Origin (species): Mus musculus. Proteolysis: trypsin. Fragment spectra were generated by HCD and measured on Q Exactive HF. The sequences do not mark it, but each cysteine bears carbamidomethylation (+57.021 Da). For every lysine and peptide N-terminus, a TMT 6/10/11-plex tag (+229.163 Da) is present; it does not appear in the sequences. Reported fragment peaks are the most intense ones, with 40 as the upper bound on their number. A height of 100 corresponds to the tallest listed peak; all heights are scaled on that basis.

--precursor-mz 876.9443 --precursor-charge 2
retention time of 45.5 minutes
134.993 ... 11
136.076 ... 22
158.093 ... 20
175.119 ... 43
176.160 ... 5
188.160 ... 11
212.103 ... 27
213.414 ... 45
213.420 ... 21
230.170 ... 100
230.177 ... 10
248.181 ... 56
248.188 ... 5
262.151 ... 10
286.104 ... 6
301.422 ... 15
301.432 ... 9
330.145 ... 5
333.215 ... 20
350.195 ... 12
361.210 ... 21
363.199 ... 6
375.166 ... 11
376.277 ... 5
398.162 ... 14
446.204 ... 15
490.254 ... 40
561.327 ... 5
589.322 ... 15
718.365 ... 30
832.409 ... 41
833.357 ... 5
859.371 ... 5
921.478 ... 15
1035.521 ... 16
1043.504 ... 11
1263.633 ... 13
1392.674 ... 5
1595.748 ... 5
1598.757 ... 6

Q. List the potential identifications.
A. MEVENPNYALTSR
Certainty: 0.99

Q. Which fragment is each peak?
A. [(136.076, "Imm-Y"), (158.093, "y(1)-NH3"), (175.119, "y(1)"), (212.103, "internal-NP"), (230.170, "whole tag"), (262.151, "y(2)"), (333.215, "a(1)"), (361.210, "b(1)"), (363.199, "y(3)"), (375.166, "internal-PNY"), (446.204, "internal-PNYA"), (490.254, "b(2)"), (561.327, "a(3)"), (589.322, "b(3)"), (718.365, "b(4)"), (832.409, "b(5)"), (921.478, "y(8)"), (1035.521, "y(9)"), (1043.504, "b(7)"), (1263.633, "y(11)"), (1392.674, "y(12)")]

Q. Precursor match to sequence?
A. The theoretical value, m/z 876.9430, yields a relative error of +1.4 ppm.